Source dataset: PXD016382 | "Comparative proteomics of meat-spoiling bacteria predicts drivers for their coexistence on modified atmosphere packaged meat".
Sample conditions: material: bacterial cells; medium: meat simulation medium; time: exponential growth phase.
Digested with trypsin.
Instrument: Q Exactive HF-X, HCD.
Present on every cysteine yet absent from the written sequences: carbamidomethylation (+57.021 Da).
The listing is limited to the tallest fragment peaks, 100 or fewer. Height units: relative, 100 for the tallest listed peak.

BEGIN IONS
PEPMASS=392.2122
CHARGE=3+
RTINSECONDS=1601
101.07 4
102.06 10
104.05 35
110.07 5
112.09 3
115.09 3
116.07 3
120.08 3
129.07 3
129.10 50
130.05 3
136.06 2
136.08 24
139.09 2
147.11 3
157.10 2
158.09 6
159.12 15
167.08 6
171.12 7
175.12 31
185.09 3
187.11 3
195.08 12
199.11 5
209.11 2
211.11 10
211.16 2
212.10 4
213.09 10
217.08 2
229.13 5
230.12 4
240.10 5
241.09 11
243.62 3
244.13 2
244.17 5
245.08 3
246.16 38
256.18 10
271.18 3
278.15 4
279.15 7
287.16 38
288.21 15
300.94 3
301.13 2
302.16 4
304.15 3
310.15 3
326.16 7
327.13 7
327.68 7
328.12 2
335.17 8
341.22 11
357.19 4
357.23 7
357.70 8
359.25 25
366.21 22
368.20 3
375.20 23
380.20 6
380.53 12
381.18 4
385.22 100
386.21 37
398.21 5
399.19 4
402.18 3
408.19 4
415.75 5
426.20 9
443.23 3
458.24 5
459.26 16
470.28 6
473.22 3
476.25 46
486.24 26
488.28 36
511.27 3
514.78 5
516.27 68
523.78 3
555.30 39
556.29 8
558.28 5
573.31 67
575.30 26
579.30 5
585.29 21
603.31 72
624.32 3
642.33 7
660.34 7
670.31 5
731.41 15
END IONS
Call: QESVKDEAIR
Confidence: 99%
Mods: none
Elemental formula: C48H83N15O19
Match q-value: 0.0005
Protein: Small ribosomal subunit protein uS2 (rpsB, A0A1D2K665)
Position in protein: 77-86
Order not shown by the fragments: K5-E7
Fragment matches: 175.12 is y1 +R, 288.21 is y2 +I, 359.25 is y3 +A, 731.41 is y6 +KDE, 366.21 is y6^2, 415.75 is y7^2 +V, 459.26 is y8^2 +S, 523.78 is y9^2 +E, 158.09 is y1-NH3, 271.18 is y2-NH3, 470.28 is y4-H2O, 357.70 is y6-NH3^2, 514.78 is y9-H2O^2, 240.10 is b2-H2O, 241.09 is b2-NH3, 327.13 is b3-H2O, 328.12 is b3-NH3, 426.20 is b4-H2O, 670.31 is b6-NH3, 335.17 is b6-H2O^2, 101.07 is a1, 230.12 is a2, 386.21 is parent-H2O^3, 102.06 is immonium E, 112.09 is immonium R-NH3